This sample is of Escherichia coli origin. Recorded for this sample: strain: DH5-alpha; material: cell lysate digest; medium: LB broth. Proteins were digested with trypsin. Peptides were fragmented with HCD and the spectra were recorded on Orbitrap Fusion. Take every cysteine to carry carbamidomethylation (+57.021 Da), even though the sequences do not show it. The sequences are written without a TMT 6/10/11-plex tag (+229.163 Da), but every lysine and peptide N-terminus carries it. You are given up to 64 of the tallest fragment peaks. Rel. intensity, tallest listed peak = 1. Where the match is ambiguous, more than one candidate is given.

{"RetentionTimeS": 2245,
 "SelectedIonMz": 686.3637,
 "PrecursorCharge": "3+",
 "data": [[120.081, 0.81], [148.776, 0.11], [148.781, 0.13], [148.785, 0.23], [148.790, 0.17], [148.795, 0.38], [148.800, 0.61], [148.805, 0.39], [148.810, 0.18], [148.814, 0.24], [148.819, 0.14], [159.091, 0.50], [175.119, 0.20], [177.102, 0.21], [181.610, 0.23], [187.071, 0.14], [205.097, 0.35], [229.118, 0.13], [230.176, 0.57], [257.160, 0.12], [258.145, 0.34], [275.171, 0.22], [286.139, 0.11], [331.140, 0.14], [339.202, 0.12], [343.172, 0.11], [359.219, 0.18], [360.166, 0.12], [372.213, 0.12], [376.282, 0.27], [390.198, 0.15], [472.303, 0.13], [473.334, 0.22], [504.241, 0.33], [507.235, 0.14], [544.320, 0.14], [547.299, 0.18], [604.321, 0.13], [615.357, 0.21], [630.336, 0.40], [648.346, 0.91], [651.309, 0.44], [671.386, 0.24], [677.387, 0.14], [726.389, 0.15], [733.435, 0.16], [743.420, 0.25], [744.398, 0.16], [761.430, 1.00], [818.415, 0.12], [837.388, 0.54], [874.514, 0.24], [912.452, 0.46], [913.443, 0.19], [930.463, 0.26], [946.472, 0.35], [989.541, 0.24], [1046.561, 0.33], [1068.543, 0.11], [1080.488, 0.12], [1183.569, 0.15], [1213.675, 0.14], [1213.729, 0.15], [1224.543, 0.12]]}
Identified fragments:
b5	761.43
b4	648.35
y9	912.45
b4-H2O	630.34
b8	1046.56
b5-H2O	743.42
b6	874.51
b7	989.54
y6	615.36
y1	175.12
b3	547.30
y7	744.40
y7-H2O	726.39
y12	1183.57
y5	544.32
y11	1068.54
y3-NH3	343.17
int IDG	286.14
ID: DTTTIIDGVGE(-18.01)EAAIQGR, toss-up or DTTTIIDGVGEE(-18.01)AAIQGR, long shot
Protein match: Chaperonin GroEL (groEL, P0A6F7); Observed mass: 2056.069 Da